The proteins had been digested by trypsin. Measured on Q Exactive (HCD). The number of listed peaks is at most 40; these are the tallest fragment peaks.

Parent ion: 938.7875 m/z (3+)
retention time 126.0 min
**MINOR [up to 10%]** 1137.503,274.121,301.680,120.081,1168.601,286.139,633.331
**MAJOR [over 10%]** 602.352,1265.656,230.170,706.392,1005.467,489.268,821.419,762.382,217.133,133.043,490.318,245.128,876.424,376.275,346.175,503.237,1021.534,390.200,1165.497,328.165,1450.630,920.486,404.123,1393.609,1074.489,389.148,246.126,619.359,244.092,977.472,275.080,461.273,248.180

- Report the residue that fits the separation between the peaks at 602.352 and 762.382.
  With a residue mass of 160.031, cysteine (C) with carbamidomethylation matches the gap of 160.030.

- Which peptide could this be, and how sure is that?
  {"[+229.1629]-C[+57.0215]VIC[+57.0215]NEC[+57.0215]LDGVPFTVDSENK[+229.1629]": "confident, 99%"}

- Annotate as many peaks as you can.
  [(120.081, "Imm-F"), (133.043, "Imm-C(cam)"), (217.133, "int. PF-28"), (230.170, "whole tag"), (244.092, "int. NE"), (245.128, "int. PF"), (246.126, "int. IC[+57.0215]-28"), (274.121, "int. IC[+57.0215]"), (275.080, "int. C[+57.0215]N"), (286.139, "int. LDG"), (328.165, "int. PFT-18"), (346.175, "int. PFT"), (376.275, "y1"), (389.148, "int. C[+57.0215]LD"), (390.200, "b1"), (404.123, "int. C[+57.0215]NE"), (461.273, "a2"), (489.268, "b2"), (490.318, "y2"), (602.352, "b3"), (619.359, "y3"), (633.331, "y9^2"), (706.392, "y4"), (762.382, "b4"), (821.419, "y5"), (876.424, "b5"), (920.486, "y6"), (977.472, "a6"), (1005.467, "b6"), (1021.534, "y7"), (1137.503, "a7"), (1165.497, "b7"), (1168.601, "y8"), (1265.656, "y9"), (1393.609, "b9"), (1450.630, "b10")]

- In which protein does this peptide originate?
  LIM domain-containing protein 1 (Limd1, Q9QXD8), residues 555 to 574.

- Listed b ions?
  b1, b2, b3, b4, b5, b6, b7, b9 and b10.

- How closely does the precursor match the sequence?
  The mass error is -1.2 ppm, as the calculated m/z is 938.7886.